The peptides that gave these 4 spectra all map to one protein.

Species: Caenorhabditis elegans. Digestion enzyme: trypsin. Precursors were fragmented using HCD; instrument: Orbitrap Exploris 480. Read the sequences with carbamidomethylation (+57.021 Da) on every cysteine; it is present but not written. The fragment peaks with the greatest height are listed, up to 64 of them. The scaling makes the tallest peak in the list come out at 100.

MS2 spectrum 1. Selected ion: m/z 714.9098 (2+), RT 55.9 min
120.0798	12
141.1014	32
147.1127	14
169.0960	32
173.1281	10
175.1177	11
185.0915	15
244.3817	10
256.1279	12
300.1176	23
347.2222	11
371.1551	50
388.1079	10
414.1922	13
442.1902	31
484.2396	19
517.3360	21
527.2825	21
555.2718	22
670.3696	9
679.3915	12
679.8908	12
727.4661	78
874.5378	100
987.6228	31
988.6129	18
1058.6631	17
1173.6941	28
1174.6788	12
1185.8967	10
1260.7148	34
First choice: APSDAIFPIGLTVK - 99%
Labelled peaks: 874.5378 is y_8; 727.4661 is y_7; 371.1551 is b_4; 1260.7148 is y_12; 141.1014 is a_2; 169.0960 is b_2; 987.6228 is y_9; 442.1902 is b_5; 1173.6941 is y_11; 300.1176 is int(PSD); 555.2718 is b_6; 527.2825 is a_6; 517.3360 is y_5; 484.2396 is int(PSDAI); 1058.6631 is y_10; 185.0915 is int(PS); 147.1127 is y_1; 256.1279 is b_3; 679.8908 is y_13²⁺ 13C; 679.3915 is y_13²⁺; 120.0798 is immonium F; 347.2222 is y_3

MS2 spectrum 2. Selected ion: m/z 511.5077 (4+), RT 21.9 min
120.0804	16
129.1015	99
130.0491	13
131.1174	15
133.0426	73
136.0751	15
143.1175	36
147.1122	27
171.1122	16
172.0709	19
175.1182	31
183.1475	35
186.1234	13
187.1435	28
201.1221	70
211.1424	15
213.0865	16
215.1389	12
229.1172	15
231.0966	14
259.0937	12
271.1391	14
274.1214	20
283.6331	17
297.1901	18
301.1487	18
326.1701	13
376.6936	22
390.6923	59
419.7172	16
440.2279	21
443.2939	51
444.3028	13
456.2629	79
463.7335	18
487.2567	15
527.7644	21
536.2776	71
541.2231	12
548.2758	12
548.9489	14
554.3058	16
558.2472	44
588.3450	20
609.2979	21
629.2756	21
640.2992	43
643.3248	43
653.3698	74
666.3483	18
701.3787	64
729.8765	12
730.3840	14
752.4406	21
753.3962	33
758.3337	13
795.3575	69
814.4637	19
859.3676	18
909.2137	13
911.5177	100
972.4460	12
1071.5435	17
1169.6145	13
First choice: GKENEAETLCPIEEPAKK - 99%
Labelled peaks: 911.5177 is y_8; 129.1015 is y_1-H2O; 456.2629 is y_8²⁺; 133.0426 is immonium C(cam); 536.2776 is y_9²⁺; 701.3787 is y_6; 443.2939 is y_4; 558.2472 is b_5; 147.1122 is y_1; 527.7644 is y_9-NH3²⁺; 814.4637 is y_7; 859.3676 is b_8; 297.1901 is int(PAK); 1071.5435 is y_9; 186.1234 is b_2; 758.3337 is b_7; 541.2231 is b_5-NH3; 972.4460 is b_9

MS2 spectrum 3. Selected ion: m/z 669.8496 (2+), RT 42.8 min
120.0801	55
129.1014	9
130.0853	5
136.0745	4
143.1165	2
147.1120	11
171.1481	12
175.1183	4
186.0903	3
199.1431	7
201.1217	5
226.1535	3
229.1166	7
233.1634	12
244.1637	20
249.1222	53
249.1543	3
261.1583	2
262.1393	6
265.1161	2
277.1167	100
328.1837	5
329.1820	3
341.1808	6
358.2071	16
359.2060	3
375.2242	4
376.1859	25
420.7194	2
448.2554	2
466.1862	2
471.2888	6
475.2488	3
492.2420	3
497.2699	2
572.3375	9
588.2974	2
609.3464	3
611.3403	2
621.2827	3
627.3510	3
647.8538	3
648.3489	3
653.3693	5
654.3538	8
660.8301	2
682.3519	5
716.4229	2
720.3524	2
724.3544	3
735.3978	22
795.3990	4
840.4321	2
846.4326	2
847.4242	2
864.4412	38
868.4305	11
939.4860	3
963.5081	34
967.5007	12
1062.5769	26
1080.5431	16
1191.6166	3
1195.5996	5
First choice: FEVVEYTLNPK - 99%
Labelled peaks: 277.1167 is b_2; 120.0801 is immonium F; 249.1222 is a_2; 864.4412 is y_7; 963.5081 is y_8; 1062.5769 is y_9; 376.1859 is b_3; 735.3978 is y_6; 244.1637 is y_2; 358.2071 is y_3; 171.1481 is int(VV-CO); 147.1120 is y_1; 129.1014 is y_1-H2O; 572.3375 is y_5; 229.1166 is int(EV); 199.1431 is int(VV); 341.1808 is y_3-NH3; 471.2888 is y_4; 130.0853 is y_1-NH3; 201.1217 is int(EV-CO); 328.1837 is int(EVV); 136.0745 is immonium Y; 1191.6166 is y_10; 475.2488 is b_4; 492.2420 is int(YTLN); 329.1820 is int(TLN); 226.1535 is y_2-H2O; 846.4326 is y_7-H2O; 847.4242 is y_7-NH3; 265.1161 is int(YT)

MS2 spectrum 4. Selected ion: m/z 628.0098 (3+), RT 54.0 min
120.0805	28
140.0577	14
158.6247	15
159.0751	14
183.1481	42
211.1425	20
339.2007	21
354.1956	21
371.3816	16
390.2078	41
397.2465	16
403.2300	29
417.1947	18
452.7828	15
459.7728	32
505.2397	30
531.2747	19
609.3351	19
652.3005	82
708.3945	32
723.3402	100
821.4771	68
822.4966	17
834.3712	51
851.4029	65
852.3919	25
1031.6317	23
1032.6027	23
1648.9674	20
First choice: GTSLLHVIPIQAFDSQR - 99%
Labelled peaks: 723.3402 is y_6; 652.3005 is y_5; 821.4771 is b_8; 851.4029 is y_7; 834.3712 is y_7-NH3; 183.1481 is int(IP-CO); 390.2078 is y_3; 459.7728 is b_9²⁺; 708.3945 is b_7; 505.2397 is y_4; 120.0805 is immonium F; 1031.6317 is b_10; 339.2007 is int(PIQ); 211.1425 is int(IP); 531.2747 is y_9²⁺; 609.3351 is b_6; 417.1947 is y_7-H2O²⁺; 159.0751 is b_2

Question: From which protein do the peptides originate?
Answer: WDHD1/CFT4 second beta-propeller domain-containing protein (ctf-4, Q19520).

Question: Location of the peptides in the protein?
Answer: GTSLLHVIPIQAFDSQR (547-563), FEVVEYTLNPK (643-653), APSDAIFPIGLTVK (722-735), GKENEAETLCPIEEPAKK (1027-1044).

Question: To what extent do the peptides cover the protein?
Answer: 60 of 1101 residues (5%).